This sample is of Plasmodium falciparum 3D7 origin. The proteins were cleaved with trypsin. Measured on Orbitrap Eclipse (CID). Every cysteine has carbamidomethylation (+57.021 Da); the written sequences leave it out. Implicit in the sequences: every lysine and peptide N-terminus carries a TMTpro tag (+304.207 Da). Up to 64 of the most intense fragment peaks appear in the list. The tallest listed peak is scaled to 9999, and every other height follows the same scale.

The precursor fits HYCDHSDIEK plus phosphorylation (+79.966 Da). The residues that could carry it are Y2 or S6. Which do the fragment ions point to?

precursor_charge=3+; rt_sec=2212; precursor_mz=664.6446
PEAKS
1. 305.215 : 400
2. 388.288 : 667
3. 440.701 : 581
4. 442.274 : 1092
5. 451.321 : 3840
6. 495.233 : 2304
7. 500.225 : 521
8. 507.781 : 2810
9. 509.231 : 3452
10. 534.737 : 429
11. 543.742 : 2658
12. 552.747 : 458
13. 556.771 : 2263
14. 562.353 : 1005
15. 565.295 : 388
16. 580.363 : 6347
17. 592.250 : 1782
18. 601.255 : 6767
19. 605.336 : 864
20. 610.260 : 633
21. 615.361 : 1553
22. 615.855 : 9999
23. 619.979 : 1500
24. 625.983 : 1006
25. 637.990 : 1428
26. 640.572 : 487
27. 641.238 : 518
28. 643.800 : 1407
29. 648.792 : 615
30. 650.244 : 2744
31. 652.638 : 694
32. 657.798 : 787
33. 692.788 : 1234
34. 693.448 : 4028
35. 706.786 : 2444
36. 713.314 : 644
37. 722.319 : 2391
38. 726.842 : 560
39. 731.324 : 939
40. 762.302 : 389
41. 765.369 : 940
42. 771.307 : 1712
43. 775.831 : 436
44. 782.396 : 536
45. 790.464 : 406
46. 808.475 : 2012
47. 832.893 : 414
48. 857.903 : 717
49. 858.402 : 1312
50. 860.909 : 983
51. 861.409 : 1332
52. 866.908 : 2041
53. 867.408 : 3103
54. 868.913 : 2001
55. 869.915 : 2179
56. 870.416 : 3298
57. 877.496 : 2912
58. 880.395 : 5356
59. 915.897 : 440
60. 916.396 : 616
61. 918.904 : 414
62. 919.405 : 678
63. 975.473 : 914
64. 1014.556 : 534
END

A fit to b5++ at 509.231, y6++ at 556.771 and b4 at 880.395 is obtained with S6 and not with Y2. Site: S6. Peptide: HYCDHS[+79.9663]DIEK.

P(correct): 99%
Annotation:
m/z 601.255: b7-H3PO4++
m/z 580.363: y2
m/z 880.395: b4
m/z 693.448: y3
m/z 451.321: y1
m/z 509.231: b5++
m/z 877.496: y5-H3PO4
m/z 507.781: y6-H3PO4++
m/z 650.244: b7++
m/z 543.742: b6-H3PO4++
m/z 706.786: b8++
m/z 722.319: b9-H3PO4++
m/z 556.771: y6++
m/z 808.475: y4
m/z 771.307: b9++
m/z 442.274: b1
m/z 562.353: y2-H2O
m/z 765.369: b3
m/z 975.473: y5
m/z 605.336: b2
m/z 657.798: b8-H3PO4++
m/z 440.701: b4++
m/z 726.842: y9-H3PO4++
m/z 1014.556: y6-H3PO4
m/z 500.225: b5-H2O++
m/z 641.238: b7-H2O++
m/z 775.831: y9++
m/z 790.464: y4-H2O
m/z 305.215: cleaved tag
m/z 762.302: b9-H2O++
m/z 565.295: y7-H3PO4++